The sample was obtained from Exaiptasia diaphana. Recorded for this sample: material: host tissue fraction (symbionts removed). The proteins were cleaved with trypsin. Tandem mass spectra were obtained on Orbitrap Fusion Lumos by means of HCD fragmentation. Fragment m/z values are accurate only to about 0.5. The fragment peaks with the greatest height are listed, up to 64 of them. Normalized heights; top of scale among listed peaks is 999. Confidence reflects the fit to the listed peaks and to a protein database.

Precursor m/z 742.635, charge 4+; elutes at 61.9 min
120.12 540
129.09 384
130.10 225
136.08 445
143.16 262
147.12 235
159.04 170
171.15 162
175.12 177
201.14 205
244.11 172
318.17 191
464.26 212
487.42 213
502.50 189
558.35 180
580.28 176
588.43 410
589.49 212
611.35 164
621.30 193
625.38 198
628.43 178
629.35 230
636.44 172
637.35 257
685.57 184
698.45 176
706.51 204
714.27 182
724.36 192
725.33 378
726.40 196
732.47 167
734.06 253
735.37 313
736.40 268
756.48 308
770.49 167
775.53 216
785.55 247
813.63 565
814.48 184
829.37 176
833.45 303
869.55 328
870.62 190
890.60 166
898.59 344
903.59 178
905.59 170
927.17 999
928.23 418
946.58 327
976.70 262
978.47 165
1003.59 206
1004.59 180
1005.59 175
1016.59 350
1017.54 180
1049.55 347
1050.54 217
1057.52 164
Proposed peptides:
- IKDAGGVDLFVGGIGPDGHIAFNEPGSSLK - high, 90%
PTMs: none
Calculated mass: 2966.5138 Da
Intensity explained: 39%
Backbone bonds with an ion: 10 of 29
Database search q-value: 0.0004
From protein: Glucosamine-6-phosphate isomerase (A0A913XXM3)
Residues: 125-154
Organism: Exaiptasia diaphana
Observed mass: 2966.511 Da
Stretches of unproven order: I1-D8, G13-I14, G15-I20, F22-E24, P25-L29
Assigned peaks:
immonium F 120.12
y1-18 129.09
y1 147.12
b11^2+ 558.35
y6 588.43
y6 iso1 589.49
b8 756.48
y16^2+ 813.63
b9 869.55
b9 iso1 870.62
y18^2+ 898.59
b19^2+ or b28^3+ 903.59
y19^2+ 927.17
y20^2+ 976.70
y9 978.47
b10 1016.59
b10 iso1 1017.54
y10 1049.55
y10 iso1 1050.54